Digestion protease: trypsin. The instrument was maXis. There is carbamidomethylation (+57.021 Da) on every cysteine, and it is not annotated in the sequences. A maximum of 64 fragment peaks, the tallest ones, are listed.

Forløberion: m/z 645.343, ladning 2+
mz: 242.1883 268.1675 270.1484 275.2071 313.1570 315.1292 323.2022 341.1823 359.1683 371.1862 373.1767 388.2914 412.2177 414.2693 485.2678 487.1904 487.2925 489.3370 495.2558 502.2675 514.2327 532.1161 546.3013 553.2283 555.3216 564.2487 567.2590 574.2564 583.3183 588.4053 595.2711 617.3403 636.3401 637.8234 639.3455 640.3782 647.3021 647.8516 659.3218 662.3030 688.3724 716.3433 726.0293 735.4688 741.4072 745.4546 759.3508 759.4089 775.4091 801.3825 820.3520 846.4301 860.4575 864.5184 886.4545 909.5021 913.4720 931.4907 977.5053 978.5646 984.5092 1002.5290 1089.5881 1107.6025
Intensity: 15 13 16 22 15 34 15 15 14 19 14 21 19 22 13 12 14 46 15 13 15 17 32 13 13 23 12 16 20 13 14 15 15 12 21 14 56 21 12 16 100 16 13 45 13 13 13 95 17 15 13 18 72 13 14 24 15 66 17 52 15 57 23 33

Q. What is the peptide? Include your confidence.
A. STVAATAAAGINSR
Assignment confidence: near certain, 99%

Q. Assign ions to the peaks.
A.
270.1484: b3-18
341.1823: b4-18
359.1683: y3-17
412.2177: b5-18
546.3013: y5
617.3403: y6
636.3401: precursor-18^2
688.3724: y7
741.4072: y8-18
759.4089: y8
860.4575: y9
913.4720: y10-18
931.4907: y10
984.5092: y11-18
1002.5290: y11

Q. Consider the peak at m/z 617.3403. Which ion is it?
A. Identity of m/z 617.3403: y6 - the last 6 residues (AGINSR), charge 1+.

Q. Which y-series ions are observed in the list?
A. y5, y6, y7, y8, y9, y10 and y11.

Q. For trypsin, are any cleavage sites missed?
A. No, none.

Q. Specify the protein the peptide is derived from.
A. Ubiquitin-activating enzyme E1 2 (UBA2, P92974), residues 550 to 563 (shared; other genes: 1).